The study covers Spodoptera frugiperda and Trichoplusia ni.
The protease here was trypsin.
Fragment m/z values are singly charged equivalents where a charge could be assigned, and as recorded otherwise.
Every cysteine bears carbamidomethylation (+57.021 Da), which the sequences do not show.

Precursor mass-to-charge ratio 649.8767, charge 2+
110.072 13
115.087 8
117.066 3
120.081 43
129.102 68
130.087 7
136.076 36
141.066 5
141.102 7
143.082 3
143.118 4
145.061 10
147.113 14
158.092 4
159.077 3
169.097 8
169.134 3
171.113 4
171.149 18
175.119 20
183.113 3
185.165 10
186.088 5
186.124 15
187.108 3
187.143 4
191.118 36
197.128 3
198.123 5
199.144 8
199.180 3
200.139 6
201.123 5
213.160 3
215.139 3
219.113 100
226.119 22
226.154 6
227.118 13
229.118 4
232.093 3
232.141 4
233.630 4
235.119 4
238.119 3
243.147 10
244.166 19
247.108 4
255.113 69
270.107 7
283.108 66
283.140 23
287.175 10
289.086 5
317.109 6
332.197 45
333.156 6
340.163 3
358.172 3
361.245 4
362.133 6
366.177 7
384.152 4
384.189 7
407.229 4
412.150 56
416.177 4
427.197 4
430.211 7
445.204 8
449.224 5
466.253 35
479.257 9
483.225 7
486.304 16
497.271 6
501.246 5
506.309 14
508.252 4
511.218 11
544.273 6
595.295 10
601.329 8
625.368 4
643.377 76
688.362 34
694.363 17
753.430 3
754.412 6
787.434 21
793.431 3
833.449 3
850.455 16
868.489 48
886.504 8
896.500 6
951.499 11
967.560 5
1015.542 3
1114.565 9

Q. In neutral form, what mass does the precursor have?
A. 1297.739 Da, from (m/z − 1.00728) × 2.

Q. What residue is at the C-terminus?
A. It is lysine (K).

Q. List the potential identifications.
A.
- AFIVPQPGQTIK (prob. 0.99)

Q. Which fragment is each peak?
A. immonium F = 120.081; y1-H2O = 129.102; y1-NH3 = 130.087; y1 = 147.113; a2 = 191.118; b2 = 219.113; int. QPG = 283.140; b3 = 332.197; y3 = 361.245; int. PGQT = 384.189; int. PGQTI = 497.271; int. PQPGQ = 508.252; y6-H2O = 625.368; y6 = 643.377; b7 = 753.430; y7-NH3 = 754.412; b8-NH3 = 793.431; y8 = 868.489; y9 = 967.560

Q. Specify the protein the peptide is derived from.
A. Luciferin 4-monooxygenase (SFRICE_012979, A0A2H1VTI1, Spodoptera frugiperda), residues 517 to 528; number of other genes with the same peptide: 1.

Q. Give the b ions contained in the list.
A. b2, b3 and b7.

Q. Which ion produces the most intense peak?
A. Ion b2 is the peak at m/z 219.113: the first 2 residues (AF), charge 1+.